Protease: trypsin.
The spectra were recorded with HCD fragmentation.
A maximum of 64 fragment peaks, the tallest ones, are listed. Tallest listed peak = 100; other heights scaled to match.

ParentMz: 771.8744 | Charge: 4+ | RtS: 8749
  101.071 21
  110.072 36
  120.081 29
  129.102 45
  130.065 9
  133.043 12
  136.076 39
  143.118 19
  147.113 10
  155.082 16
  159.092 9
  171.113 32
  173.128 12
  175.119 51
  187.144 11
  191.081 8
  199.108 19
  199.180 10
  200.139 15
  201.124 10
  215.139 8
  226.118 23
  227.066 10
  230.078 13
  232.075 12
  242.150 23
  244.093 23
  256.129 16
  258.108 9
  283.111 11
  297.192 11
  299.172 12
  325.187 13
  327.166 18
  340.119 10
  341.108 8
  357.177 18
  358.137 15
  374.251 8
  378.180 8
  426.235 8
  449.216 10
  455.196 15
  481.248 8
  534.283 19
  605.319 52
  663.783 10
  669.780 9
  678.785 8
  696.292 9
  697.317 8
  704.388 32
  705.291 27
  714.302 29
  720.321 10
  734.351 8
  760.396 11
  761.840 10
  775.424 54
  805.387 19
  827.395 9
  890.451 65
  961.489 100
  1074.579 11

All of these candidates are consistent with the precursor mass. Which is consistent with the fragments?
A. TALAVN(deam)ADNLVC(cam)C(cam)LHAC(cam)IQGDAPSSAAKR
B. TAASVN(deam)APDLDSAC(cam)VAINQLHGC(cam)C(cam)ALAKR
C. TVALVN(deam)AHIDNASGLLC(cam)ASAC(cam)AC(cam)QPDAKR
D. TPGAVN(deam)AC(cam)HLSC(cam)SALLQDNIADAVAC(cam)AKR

Option D. Matched b and y ions by option: 3 for A, 2 for B, 3 for C and 18 for D.

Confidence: 95%
Fragment annotation: imm(Q) at 101.071; imm(H) at 110.072; imm(C(cam)) at 133.043; int(PG) at 155.082; a2 at 171.113; int(LS-CO) at 173.128; y1 at 175.119; b2 at 199.108; int(AK) at 200.139; int(LS) at 201.124; int(PGA) at 226.118; int(DN) at 230.078; int(AC(cam)) at 232.075; int(LQ) at 242.150; int(QD) at 244.093; b3 at 256.129; int(ADA) at 258.108; a4 at 299.172; int(PGAV) at 325.187; b4 at 327.166; int(LQD) at 357.177; int(QDN) at 358.137; y3 at 374.251; b5 at 426.235; b9(2+) at 455.196; y9(2+) at 481.248; y4 at 534.283; y5 at 605.319; b13-H2O(2+) at 669.780; b13(2+) at 678.785; y6 at 704.388; b14(2+) at 714.302; b15-H2O(2+) at 761.840; y7 at 775.424; b16(2+) at 827.395; y8 at 890.451; y9 at 961.489; y10 at 1074.579